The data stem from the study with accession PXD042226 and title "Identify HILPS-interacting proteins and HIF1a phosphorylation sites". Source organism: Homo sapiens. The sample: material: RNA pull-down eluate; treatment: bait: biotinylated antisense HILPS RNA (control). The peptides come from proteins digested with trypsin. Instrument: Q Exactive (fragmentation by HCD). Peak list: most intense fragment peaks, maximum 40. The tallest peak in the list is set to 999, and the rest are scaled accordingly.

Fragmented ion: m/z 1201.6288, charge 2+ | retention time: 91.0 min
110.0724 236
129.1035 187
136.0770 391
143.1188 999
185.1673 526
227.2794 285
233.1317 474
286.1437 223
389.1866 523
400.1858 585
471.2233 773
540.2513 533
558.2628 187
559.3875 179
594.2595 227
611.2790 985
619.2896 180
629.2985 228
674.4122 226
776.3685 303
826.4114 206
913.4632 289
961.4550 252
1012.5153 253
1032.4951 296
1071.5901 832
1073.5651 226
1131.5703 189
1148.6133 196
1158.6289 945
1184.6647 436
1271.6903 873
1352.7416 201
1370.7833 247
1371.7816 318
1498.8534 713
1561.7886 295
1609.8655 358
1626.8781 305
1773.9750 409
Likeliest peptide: [Carbamidomethyl]-LDNASAFQGAVISPHYDSLLVK
Assignment confidence: medium
Annotated peaks:
  559.3875 y5
  674.4122 y6
  1071.5901 y9
  1158.6289 y10
  1271.6903 y11
  1370.7833 y12
  1498.8534 y14
  1626.8781 y15
  1773.9750 y16
  286.1437 b2
  400.1858 b3
  471.2233 b4
  558.2628 b5
  629.2985 b6
  776.3685 b7
  961.4550 b9
  1032.4951 b10
  1131.5703 b11
  129.1035 y1-H2O
  1352.7416 y12-H2O
  1609.8655 y15-NH3
  540.2513 b5-H2O
  611.2790 b6-H2O
  143.1188 a1
  110.0724 immonium H
  136.0770 immonium Y
  1371.7816 y12 iso1